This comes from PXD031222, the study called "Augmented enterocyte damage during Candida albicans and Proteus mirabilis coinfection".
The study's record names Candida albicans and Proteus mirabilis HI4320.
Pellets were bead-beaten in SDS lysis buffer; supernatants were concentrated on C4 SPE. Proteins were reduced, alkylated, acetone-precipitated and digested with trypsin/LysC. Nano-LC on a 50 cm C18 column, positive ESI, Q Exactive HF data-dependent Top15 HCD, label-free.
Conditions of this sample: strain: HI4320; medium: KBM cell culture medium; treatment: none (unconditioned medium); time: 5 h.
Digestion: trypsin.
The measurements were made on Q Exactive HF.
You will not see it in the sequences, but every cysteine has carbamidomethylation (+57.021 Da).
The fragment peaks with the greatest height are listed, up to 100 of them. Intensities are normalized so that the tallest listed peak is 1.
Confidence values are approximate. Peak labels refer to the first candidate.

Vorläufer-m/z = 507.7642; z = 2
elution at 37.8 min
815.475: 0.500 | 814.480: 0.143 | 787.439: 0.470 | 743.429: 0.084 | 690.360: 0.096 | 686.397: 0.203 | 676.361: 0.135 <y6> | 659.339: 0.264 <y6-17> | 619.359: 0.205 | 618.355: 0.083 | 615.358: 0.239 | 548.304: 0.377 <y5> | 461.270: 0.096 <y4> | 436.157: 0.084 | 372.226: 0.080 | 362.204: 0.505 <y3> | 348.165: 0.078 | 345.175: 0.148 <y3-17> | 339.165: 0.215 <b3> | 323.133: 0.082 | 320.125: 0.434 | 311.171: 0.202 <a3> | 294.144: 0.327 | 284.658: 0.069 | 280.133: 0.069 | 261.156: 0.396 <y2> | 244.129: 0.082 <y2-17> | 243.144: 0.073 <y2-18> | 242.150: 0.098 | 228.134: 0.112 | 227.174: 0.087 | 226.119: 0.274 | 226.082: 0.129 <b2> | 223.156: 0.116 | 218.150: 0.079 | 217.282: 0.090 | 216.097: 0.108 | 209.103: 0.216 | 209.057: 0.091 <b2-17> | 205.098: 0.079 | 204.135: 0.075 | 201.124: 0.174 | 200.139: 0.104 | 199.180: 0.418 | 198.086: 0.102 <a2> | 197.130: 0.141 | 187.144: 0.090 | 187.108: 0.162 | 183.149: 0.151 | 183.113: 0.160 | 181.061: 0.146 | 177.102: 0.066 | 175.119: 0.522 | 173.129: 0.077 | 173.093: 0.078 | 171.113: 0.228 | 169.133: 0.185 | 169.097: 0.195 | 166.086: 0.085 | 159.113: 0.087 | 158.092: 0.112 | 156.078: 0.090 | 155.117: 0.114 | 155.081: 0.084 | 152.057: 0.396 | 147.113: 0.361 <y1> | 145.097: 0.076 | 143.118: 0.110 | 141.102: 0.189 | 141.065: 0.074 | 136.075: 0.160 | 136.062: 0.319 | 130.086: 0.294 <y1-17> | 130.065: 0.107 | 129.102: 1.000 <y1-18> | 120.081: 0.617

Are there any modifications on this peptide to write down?
Yes. Modification entry: cyclisation to pyroglutamate on the N-terminus.

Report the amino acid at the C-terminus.
Lysine [K].

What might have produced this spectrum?
(-17.03)-QNLQSVTNK
P(correct): 99%